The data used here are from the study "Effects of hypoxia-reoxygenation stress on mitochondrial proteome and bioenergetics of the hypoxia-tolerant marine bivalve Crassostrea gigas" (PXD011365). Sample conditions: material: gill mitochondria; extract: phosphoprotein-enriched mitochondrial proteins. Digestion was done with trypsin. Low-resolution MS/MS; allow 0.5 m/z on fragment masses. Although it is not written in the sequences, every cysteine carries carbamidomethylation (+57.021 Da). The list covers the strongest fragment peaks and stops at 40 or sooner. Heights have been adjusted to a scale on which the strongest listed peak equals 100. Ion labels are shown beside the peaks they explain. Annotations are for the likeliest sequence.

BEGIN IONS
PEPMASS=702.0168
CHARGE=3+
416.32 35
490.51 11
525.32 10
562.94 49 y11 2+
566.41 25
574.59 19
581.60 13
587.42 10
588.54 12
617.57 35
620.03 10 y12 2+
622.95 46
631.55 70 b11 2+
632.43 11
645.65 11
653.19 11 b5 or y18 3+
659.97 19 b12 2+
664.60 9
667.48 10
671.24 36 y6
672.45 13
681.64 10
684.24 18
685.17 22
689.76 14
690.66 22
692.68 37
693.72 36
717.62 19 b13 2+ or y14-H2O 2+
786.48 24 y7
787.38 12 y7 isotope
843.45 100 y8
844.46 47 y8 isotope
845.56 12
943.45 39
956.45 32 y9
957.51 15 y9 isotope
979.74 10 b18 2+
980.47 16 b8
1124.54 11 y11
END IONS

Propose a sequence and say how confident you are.
M[+15.9949]KDVYVNNPALGDPNALEK, 99%

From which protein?
Formin-binding protein 1-like protein (A0A8W8KZG0), residues 385 to 403 (other genes whose proteins hold it: 1).

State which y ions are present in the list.
y6, y7, y8, y9, y11 and y12.